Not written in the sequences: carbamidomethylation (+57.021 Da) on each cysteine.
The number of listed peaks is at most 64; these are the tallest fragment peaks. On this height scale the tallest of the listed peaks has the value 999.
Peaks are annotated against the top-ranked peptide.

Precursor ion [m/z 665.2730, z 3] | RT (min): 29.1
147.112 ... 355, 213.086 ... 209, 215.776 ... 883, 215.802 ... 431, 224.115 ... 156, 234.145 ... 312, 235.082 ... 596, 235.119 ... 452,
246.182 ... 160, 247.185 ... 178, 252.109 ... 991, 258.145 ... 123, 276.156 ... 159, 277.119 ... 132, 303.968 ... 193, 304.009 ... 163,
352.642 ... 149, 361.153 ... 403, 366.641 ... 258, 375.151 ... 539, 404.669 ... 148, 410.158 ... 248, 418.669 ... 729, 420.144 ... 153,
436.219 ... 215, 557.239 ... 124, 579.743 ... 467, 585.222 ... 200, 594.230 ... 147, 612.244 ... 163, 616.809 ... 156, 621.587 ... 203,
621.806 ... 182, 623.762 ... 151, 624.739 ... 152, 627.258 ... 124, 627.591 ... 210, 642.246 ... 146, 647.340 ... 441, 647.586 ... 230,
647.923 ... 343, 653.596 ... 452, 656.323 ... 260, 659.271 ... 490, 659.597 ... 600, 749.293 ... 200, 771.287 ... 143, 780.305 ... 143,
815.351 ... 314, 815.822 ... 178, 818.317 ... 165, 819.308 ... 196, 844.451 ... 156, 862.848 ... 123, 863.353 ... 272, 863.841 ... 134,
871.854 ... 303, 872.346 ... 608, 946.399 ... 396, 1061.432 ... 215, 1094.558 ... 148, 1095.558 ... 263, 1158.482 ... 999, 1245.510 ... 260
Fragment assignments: y1 = 147.112 | y2 = 234.145 | y4 = 436.219 | y7 = 815.351 | y8 = 946.399 | y9 = 1061.432 | y10 = 1158.482 | y10++ = 579.743 | y11 = 1245.510 | y16++ = 871.854 | y17+++ = 627.258 | b2 = 252.109 | b6 = 612.244 | b7 = 749.293 | b7++ = 375.151 | b8++ = 418.669 | y16-H2O++ = 862.848 | b2-NH3 = 235.082 | b6-H2O = 594.230 | b7-NH3++ = 366.641 | b8-H2O = 818.317 | b8-NH3 = 819.308 | b8-NH3++ = 410.158 | b12-H2O++ = 624.739 | b14-NH3++ = 771.287 | a2 = 224.115 | precursor-H2O+++ = 659.271 | precursor-NH3+++ = 659.597 | int. PD = 213.086 | y17+++ M+1 = 627.591
Best candidate: NHGESSHSPDMSYEAMSK - 0.99
Molecular formula: C80H120N24O32S2
Monoisotopic mass: 1992.7942 Da
Error: +1.5 ppm
Matched intensity: 55%
Organism: Bos taurus
Neutral mass: 1992.797 Da
Residues whose order the peaks leave open: G3-S6, S12-E14, A15-M16

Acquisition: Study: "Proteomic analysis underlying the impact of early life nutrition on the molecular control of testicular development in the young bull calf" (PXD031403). The origin of the sample is Bos taurus. Conditions of this sample: material: testes parenchyma. Cleavage enzyme: trypsin. For these measurements the instrument was Q Exactive and fragmentation was done by HCD.